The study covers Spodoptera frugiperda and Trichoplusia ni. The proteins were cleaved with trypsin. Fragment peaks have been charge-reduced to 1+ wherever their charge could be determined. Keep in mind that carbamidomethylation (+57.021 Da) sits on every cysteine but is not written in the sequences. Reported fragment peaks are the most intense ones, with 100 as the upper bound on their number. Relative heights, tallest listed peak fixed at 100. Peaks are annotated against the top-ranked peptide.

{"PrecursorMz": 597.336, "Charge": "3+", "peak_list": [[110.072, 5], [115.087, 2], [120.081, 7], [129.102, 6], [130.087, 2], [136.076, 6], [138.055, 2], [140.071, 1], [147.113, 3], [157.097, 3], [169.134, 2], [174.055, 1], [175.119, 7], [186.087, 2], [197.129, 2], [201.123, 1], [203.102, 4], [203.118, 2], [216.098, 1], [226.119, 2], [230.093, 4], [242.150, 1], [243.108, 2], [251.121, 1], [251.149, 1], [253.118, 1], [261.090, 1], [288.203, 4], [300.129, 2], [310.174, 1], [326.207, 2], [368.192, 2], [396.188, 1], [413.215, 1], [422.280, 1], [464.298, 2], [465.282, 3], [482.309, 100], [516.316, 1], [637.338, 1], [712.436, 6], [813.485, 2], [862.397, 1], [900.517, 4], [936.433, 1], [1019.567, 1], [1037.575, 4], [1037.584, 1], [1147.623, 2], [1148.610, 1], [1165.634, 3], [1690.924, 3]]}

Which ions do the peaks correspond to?
y1 (175.119) | y2 (288.203) | y4 (516.316) | y6 (712.436) | y7 (813.485) | y8 (900.517) | y9 (1037.575) | y10 (1165.634) | y16 (1690.924) | b2 (157.097) | y9-H2O (1019.567) | y10-H2O (1147.623) | y10-NH3 (1148.610) | a2 (129.102) | int. GGQ (243.108) | int. GGGQ (300.129) | imm(H) (110.072)

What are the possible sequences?
VGGGQLIQHSTPVVELR (confident, 99%)

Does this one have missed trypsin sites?
Count: 0.

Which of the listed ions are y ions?
y1, y2, y4, y6, y7, y8, y9, y10 and y16.

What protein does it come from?
Transcription initiation factor TFIID subunit 1 (LOC118281726, A0A9R0E9P1, Spodoptera frugiperda), residues 582 to 598; the same sequence is also encoded elsewhere (other genes: 2).